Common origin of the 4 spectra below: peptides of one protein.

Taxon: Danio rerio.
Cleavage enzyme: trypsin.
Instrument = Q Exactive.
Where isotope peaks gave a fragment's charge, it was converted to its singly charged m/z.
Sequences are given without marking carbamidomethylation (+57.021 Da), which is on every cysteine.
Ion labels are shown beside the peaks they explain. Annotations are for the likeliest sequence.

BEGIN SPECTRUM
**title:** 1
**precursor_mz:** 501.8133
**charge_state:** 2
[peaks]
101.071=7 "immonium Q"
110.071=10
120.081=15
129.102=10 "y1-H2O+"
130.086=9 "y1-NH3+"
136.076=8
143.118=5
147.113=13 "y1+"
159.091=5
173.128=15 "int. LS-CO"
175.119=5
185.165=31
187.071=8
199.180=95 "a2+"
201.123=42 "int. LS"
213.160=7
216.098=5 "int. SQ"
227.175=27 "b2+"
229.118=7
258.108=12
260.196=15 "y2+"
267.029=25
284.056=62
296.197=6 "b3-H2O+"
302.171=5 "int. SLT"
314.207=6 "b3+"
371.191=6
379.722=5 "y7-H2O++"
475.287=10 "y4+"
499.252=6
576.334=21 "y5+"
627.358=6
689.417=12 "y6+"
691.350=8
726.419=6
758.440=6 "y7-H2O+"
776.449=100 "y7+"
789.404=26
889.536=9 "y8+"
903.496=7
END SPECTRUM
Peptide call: LLSLTSQLK
Match confidence: 99%

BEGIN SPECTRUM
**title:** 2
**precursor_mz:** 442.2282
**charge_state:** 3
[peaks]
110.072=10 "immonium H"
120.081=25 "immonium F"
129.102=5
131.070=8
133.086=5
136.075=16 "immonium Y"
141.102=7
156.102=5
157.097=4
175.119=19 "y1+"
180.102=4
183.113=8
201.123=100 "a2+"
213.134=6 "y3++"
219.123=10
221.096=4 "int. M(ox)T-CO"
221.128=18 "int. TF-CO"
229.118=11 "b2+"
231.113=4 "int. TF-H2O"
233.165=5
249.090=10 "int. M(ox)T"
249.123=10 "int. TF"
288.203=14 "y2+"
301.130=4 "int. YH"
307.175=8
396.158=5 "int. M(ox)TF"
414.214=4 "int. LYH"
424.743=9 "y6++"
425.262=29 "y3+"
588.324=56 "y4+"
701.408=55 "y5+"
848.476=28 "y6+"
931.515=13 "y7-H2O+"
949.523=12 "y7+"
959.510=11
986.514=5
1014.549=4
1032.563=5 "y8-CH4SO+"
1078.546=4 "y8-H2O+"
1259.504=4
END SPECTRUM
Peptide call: DLM(ox)TFLYHLR
Match confidence: 99%

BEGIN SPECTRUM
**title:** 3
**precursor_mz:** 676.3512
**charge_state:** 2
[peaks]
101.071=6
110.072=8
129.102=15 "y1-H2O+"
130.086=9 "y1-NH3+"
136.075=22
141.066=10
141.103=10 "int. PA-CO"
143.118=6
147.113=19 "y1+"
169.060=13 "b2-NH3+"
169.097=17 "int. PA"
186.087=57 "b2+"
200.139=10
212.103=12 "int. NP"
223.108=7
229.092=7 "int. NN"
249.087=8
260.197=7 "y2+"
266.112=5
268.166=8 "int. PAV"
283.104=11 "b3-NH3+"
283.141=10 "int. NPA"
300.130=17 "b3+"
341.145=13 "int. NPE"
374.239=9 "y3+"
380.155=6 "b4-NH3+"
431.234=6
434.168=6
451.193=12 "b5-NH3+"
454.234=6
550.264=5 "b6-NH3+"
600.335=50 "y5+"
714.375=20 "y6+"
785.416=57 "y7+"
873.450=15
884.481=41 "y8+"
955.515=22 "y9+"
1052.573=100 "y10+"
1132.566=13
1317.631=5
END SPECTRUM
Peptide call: ANNPAVANPENIK
Match confidence: 99%

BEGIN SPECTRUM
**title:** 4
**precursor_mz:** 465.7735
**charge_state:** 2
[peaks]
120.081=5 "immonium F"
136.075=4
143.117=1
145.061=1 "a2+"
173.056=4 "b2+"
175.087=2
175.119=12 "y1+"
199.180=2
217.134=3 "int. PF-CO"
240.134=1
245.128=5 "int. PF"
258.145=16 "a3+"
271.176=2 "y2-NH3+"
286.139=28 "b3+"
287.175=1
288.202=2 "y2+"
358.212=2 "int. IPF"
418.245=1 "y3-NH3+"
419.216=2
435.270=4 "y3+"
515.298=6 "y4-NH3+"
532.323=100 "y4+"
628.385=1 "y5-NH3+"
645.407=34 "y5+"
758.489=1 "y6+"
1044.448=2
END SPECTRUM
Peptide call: DGIIPFLR
Match confidence: 99%

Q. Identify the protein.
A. Solute carrier family 12 member 5b isoform X1 (slc12a5b, A0A8M3B534).

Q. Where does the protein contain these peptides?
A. DGIIPFLR (520-527), LLSLTSQLK (695-703), DLMTFLYHLR (878-887), ANNPAVANPENIK (1028-1040).

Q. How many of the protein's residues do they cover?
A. They account for 40 of the protein's 1126 residues (4%).